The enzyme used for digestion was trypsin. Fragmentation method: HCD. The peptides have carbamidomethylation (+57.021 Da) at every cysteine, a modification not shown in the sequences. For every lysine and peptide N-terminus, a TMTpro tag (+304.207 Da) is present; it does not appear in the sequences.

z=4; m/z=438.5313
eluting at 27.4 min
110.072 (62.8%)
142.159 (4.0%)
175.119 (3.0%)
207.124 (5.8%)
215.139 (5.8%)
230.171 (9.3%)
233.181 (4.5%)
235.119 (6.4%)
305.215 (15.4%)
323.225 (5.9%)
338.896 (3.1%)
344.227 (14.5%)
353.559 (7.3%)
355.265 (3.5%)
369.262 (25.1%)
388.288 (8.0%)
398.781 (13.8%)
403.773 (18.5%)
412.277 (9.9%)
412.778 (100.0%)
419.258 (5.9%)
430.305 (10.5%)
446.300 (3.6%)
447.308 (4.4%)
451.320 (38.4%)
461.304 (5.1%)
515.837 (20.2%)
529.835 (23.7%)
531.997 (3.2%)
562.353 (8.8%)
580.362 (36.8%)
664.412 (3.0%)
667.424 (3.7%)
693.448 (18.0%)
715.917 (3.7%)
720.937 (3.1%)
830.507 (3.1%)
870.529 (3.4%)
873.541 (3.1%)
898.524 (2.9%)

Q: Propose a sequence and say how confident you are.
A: KSPHLEK
Confidence: confident, 99%
Other contenders: none close

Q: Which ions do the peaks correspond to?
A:
m/z 412.778: b2^2+
m/z 110.072: imm. H
m/z 451.320: y1
m/z 580.362: y2
m/z 369.262: b1^2+
m/z 529.835: b4^2+
m/z 403.773: b2-H2O^2+
m/z 693.448: y3
m/z 305.215: intact tag
m/z 562.353: y2-H2O
m/z 353.559: b4^3+
m/z 235.119: int(PH)
m/z 207.124: int(PH-CO)
m/z 461.304: b3^2+
m/z 830.507: y4